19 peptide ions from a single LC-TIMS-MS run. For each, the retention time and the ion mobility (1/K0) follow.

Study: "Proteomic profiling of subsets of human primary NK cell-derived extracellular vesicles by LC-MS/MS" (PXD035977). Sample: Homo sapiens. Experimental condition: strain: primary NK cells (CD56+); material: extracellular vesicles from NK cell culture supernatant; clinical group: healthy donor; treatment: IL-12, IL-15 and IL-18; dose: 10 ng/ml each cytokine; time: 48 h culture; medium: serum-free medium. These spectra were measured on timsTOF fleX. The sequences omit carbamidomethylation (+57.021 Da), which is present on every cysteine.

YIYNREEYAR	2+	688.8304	10.5	0.998
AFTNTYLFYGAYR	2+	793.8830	36.2	1.041
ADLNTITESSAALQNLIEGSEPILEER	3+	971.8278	58.4	1.099
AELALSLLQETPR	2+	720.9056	39.0	1.058
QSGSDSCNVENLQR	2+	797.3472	10.6	0.995
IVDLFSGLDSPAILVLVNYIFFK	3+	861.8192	65.7	1.124
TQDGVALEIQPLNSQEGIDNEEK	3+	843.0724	33.2	0.955
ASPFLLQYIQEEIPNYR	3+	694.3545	54.9	0.932
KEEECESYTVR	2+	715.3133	8.2	0.960
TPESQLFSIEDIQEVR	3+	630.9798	41.3	0.894
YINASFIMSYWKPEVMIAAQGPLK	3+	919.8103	55.6	1.177
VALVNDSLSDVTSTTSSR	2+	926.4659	28.2	1.153
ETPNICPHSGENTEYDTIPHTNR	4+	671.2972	17.5	0.935
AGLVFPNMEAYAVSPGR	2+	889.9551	41.2	1.111
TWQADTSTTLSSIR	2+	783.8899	26.0	1.029
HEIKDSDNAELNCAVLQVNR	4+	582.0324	20.3	0.867
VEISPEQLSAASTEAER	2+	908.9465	26.5	1.175
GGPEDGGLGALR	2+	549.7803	18.4	0.860
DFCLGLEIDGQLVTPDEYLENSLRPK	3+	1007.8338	56.6	1.086